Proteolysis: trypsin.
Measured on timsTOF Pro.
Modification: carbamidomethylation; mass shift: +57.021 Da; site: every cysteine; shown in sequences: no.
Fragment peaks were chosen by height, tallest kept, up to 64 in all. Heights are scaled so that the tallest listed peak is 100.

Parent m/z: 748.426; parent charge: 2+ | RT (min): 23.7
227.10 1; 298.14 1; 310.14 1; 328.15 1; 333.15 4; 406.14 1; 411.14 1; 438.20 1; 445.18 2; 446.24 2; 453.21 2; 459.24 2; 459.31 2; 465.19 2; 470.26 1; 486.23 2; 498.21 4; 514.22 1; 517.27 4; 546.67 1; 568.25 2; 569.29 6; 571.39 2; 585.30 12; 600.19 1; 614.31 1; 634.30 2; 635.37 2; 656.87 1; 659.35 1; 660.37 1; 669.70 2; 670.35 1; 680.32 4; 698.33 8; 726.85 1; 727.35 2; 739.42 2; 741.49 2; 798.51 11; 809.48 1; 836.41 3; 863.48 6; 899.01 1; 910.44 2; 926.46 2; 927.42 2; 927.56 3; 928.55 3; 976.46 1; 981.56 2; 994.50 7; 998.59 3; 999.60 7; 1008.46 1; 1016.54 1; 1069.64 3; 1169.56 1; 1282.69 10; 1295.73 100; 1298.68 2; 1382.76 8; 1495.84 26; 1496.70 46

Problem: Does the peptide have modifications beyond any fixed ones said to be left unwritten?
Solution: No, nothing to report.

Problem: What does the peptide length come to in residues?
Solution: 15 residues long.

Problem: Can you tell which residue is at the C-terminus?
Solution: Residue: arginine (R).

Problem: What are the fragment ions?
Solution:
571.39 → y5
741.49 → y7
798.51 → y8
927.56 → y9
998.59 → y10
1069.64 → y11
1295.73 → y13
1382.76 → y14
569.29 → b6
698.33 → b7
981.56 → y10-17
680.32 → b7-18
739.42 → p-18(2+)
1495.84 → p
227.10 → internal PE
298.14 → internal PEA
498.21 → internal PEAAE

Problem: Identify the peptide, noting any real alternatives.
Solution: ISPEAAEGGLIGLLR
Conf.: 99%

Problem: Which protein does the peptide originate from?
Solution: Dihydroxy-acid dehydratase (ilvD, B2UR52), residues 482 to 496.